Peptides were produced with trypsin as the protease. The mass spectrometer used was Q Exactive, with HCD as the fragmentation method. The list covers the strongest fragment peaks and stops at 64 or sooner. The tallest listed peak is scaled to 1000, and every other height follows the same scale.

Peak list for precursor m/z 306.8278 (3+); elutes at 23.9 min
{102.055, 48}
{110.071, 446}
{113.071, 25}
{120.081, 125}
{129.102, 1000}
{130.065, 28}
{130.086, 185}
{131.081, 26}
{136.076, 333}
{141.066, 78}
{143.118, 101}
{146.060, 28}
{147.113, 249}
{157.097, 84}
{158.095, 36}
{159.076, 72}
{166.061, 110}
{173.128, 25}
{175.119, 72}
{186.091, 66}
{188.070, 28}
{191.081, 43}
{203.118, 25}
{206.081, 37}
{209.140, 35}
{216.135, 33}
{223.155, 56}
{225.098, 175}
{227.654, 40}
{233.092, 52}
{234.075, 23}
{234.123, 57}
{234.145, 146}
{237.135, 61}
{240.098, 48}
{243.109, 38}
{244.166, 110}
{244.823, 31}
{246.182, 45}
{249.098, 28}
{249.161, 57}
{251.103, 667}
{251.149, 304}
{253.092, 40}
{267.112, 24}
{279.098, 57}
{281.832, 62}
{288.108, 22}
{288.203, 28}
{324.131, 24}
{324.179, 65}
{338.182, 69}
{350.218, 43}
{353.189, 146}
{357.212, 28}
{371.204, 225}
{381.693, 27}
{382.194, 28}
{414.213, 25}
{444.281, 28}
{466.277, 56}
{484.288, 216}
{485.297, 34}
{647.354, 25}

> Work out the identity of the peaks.
147.113,y1 +K
234.145,y2 +S
371.204,y3 +H
484.288,y4 +I
647.354,y5 +Y
324.179,y5^2
381.693,y6^2 +D
157.097,b2 +GV
130.086,y1-NH3
216.135,y2-H2O
353.189,y3-H2O
466.277,y4-H2O
129.102,a2
223.155,int(IH-CO)
225.098,int(HS)
251.103,int(DY-CO)
251.149,int(IH)
279.098,int(DY)
338.182,int(IHS)
414.213,int(YIH)
110.071,immonium H
136.076,immonium Y

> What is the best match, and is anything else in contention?
GVDYIHSK, probability 99%